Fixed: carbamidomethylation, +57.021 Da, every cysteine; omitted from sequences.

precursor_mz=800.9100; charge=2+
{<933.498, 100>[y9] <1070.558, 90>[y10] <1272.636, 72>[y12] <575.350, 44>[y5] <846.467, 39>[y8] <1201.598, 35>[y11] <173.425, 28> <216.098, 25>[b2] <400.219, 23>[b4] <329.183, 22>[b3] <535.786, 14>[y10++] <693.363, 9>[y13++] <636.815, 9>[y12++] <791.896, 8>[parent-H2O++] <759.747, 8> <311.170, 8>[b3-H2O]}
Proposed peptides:
1. NTIAMHSGVDTSVLR (confident, 99%)
PTMs: none
Chemical formula: C66H113N21O23S
Calculated mass: 1599.8039 Da
Mass error: +1.0 ppm
Source protein: Sestrin-2 (SESN2, P58004)
Position in protein: 376-390
Taxon: Homo sapiens
Neutral mass: 1599.805 Da
Order taken from the database: N1-T2, G8-D10, T11-R15

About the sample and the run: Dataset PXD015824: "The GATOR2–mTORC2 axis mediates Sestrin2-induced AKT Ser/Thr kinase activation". The sample was taken from Homo sapiens. Sample conditions: strain: HepG2; material: cell lysate; extract: anti-Flag pull-down; time: 24 h after adenovirus. Proteolysis: trypsin. Peptides were fragmented with HCD and the spectra were recorded on Orbitrap Fusion.